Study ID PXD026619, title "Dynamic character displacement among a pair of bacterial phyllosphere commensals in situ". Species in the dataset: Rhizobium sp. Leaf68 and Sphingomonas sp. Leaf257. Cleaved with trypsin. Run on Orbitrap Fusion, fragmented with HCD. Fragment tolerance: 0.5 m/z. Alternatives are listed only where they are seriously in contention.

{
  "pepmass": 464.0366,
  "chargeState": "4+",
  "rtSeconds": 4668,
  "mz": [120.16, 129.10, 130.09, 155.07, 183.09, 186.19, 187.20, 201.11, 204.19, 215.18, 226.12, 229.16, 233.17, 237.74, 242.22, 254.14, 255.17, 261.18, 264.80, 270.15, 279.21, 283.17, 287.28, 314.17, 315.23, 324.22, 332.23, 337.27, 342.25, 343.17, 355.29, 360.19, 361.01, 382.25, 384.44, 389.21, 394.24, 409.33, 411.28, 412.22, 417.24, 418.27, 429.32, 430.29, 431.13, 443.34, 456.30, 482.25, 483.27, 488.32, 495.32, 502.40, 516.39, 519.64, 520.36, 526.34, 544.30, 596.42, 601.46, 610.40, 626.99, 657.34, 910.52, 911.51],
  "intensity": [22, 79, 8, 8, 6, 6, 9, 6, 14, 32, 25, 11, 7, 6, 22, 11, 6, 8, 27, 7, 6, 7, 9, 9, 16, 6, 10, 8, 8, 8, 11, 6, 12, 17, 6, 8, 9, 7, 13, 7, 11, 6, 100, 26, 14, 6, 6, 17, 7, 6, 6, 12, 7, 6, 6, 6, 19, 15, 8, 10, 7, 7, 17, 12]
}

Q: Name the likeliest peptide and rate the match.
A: LKIFVTLKPGVLDPQGK, 99%

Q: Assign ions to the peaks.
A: 120.16 imm. F, 129.10 y1-H2O, 186.19 y2-H2O, 204.19 y2, 215.18 y4 2+, 242.22 b2, 314.17 y3-H2O, 315.23 y3-NH3 or b8 3+, 332.23 y3, 337.27 b3-H2O, 355.29 b3, 411.28 y4-H2O, 429.32 y4, 430.29 y4 isotope, 502.40 b4, 526.34 y5-H2O, 544.30 y5, 601.46 b5, 626.99 y12 2+, 657.34 y6, 910.52 y9, 911.51 y9 isotope

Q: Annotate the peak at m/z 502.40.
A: Ion: b4. m/z: 502.40. Corresponds to the first 4 residues (LKIF), charge 1+.

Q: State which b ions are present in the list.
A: b2, b3, b4 and b5.